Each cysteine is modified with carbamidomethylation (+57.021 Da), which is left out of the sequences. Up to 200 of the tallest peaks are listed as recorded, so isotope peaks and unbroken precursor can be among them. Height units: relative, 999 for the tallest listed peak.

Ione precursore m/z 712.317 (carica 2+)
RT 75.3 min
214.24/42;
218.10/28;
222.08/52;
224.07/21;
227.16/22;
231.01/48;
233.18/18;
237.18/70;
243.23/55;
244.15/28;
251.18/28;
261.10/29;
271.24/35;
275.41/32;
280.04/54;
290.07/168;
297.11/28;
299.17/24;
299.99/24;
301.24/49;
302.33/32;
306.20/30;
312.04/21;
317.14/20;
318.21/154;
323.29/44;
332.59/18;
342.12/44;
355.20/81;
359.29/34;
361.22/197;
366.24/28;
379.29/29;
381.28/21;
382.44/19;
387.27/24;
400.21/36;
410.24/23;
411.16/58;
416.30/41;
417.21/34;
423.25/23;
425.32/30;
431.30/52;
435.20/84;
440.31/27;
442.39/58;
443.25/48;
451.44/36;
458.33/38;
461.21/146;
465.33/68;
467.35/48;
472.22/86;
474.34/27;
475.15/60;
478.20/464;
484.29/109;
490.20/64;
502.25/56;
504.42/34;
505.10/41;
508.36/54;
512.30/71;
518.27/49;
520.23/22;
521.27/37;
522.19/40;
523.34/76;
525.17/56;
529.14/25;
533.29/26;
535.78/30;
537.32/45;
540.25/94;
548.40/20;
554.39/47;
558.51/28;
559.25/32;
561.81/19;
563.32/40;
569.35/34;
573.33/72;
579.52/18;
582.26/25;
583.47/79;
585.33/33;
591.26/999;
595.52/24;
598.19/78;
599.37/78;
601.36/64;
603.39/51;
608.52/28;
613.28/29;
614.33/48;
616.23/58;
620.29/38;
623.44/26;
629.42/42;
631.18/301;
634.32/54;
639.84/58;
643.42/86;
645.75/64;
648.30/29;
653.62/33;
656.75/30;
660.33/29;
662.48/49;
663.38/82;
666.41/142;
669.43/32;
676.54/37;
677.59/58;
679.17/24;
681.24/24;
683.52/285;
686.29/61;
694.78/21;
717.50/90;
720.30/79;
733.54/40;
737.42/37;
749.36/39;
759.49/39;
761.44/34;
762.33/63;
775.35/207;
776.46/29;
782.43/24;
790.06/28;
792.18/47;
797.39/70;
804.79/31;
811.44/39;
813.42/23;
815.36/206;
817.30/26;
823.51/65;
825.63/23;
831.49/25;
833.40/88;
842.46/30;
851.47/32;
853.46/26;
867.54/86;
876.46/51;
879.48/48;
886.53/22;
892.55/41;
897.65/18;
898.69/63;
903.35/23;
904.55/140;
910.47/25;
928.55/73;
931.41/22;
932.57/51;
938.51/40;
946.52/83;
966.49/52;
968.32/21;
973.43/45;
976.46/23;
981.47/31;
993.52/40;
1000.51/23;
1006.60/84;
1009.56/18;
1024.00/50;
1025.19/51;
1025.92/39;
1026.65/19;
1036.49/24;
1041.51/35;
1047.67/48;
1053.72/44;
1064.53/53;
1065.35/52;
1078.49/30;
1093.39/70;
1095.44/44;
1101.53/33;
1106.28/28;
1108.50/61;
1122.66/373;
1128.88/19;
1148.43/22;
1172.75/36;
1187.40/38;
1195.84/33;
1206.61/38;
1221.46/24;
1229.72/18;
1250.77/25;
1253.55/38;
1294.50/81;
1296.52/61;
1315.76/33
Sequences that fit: {"ETECEAILCNGK": 0.99}
Modified residues: only the fixed ones | Intensity explained: 27% | Cleavages seen: 8 of 11 | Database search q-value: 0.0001 | Neutral mass: 1422.619 Da | Residues the ladder does not order: T2-E3, N10-K12
Fragment annotation: y3 at 318.21; b3-H2O at 342.12; y4-NH3 at 461.21; y4 at 478.20; b4 at 520.23; y5 at 591.26; b5-H2O at 631.18; b6 at 720.30; y7 at 775.35; y7 iso1 at 776.46; b7-H2O at 815.36; b7 at 833.40; y8 at 904.55; b8 at 946.52; y9 at 1064.53; y11 at 1294.50

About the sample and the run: Organism(s): Leishmania donovani. Mid-log promastigotes lysed in SDS/urea buffer; S-Trap trypsin digestion or short-run SDS-PAGE in-gel digestion with trypsin or chymotrypsin; C18 desalting; nanoLC (180 min gradient, C18) on LTQ-Orbitrap Velos Pro, top-20 DDA with dynamic exclusion. Sample conditions: strain: HU3; material: promastigote cells; time: mid-logarithmic growth phase; medium: RPMI with 10% fetal bovine serum and hemin. enzyme=trypsin. Instrument used: LTQ Orbitrap Velos. Fragment tolerance: 0.5 m/z.